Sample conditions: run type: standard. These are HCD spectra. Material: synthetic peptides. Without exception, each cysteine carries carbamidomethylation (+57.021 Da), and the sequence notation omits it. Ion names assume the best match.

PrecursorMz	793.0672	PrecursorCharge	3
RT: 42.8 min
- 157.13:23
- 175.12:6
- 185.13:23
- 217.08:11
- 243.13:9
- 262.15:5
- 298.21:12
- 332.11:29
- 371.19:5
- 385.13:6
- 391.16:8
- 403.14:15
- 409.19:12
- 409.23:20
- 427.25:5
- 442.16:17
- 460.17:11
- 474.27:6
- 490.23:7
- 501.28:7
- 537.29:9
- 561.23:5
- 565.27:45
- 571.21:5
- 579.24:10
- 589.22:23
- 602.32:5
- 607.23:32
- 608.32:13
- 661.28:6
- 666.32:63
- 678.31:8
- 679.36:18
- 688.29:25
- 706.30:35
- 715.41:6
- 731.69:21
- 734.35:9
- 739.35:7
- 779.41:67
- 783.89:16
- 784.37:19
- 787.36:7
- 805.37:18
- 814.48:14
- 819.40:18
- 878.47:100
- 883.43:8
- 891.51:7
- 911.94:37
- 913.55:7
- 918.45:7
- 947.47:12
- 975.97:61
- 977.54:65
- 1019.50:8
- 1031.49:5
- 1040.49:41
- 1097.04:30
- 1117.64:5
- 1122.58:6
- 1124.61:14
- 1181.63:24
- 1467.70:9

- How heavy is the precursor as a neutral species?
  2376.180 Da, i.e. (m/z − 1.00728) × 3.

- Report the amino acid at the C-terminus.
  Arginine (R)

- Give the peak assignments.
  a2+ 157.13 | y1+ 175.12 | b2+ 185.13 | b3+ 298.21 | int(LEGA) 371.19 | y3+ 409.23 | b4+ 427.25 | y4+ 537.29 | y5+ 608.32 | y6+ 679.36 | y21+++ 731.69 | y13++ 734.35 | y14++ 783.89 | y15++ 819.40 | y16++ 883.43 | y8+ 891.51 | y17++ 911.94 | y18++ 947.47 | y19++ 975.97 | y20-H2O++ 1031.49 | y20++ 1040.49 | y21++ 1097.04 | y10+ 1122.58 | y13+ 1467.70

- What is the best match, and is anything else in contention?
  AILEGAGQAVESECAVLAAQPHR
Reliability: 99%